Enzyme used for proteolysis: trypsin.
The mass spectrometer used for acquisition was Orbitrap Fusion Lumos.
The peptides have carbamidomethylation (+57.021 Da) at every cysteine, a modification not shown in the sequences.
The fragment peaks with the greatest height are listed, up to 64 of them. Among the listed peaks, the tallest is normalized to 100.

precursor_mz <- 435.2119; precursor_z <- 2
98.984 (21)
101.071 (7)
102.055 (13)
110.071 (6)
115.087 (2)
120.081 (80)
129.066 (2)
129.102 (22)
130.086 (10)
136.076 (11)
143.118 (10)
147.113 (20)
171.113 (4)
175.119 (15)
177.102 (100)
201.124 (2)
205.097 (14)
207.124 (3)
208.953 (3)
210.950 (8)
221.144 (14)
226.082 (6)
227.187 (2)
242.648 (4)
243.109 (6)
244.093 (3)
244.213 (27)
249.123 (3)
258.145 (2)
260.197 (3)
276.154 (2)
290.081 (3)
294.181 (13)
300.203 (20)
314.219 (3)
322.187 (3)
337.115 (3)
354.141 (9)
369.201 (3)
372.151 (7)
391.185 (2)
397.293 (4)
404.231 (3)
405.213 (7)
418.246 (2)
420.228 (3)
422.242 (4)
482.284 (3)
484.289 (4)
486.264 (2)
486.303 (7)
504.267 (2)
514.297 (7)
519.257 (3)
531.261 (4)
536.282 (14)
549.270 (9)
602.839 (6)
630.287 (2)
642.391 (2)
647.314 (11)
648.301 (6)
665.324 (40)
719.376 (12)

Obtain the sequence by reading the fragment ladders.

The precursor has m/z 435.2119 and charge 2+, which gives a neutral mass of 868.409 Da.

From the C-terminus, the y series, with water plus one proton (19.018) as its origin:
y1 147.113: +128.095 = K
y2 294.181: +147.068 = F
y3 422.242: +128.061 = Q
y4 536.282: +114.040 = N
y5 665.324: +129.042 = E
The last y ion falls 204.09 short of MH+, which corresponds to a gap consistent with F + G

That gives [204.09]ENQFK; these steps do not settle the rest.

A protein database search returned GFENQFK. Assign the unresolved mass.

204.09: GF, 204.090 by calculation
The whole peptide comes to 868.408 Da, against 868.409 measured.

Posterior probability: 0.99
Interpreted peaks: 101.071 (immonium Q), 102.055 (immonium E), 120.081 (immonium F), 129.102 (y1-H2O), 130.086 (y1-NH3), 147.113 (y1), 177.102 (a2), 205.097 (b2), 226.082 (internal EN-H2O), 243.109 (internal NQ), 244.093 (internal EN), 294.181 (y2), 354.141 (internal ENQ-H2O), 372.151 (internal ENQ), 404.231 (y3-H2O), 405.213 (y3-NH3), 422.242 (y3), 519.257 (y4-NH3), 536.282 (y4), 647.314 (y5-H2O), 648.301 (y5-NH3), 665.324 (y5)